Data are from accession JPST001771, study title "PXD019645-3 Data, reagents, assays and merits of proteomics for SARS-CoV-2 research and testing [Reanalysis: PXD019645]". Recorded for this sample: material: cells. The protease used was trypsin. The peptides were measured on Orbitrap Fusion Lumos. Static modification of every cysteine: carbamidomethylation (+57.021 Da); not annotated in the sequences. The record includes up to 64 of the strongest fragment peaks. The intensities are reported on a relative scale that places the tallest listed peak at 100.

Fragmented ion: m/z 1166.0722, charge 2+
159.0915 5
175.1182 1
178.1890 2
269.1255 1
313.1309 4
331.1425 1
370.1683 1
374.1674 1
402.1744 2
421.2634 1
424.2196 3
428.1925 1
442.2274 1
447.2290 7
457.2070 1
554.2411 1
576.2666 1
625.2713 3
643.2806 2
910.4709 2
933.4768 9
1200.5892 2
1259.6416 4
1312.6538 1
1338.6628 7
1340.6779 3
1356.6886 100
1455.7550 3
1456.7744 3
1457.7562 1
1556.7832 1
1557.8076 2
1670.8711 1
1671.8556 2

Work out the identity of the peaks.
y1 +R (175.1182); y5 (447.2290); y6 +E (576.2666); y9 +PFL (933.4768); y12 +PTQ (1259.6416); y13 +P (1356.6886); y14 +V (1455.7550); y15 +T (1556.7832); y16 +N (1670.8711); b3 +GSW (331.1425); b4 +A (402.1744); y13-H2O (1338.6628); b3-H2O (313.1309); b7-H2O (643.2806); STAN internal (374.1674); PPTQ internal (424.2196); Imm-W (159.0915)

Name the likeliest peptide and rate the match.
GSWASTANTVPPTQPFLEGGGTR [confident]

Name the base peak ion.
m/z 1356.6886 is due to y13, that is, the last 13 residues (PPTQPFLEGGGTR), charge 1+.

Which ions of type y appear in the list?
y1, y5, y6, y9, y12, y13, y14, y15 and y16.

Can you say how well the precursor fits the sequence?
Calculated m/z 1166.0718 implies an error of +0.3 ppm.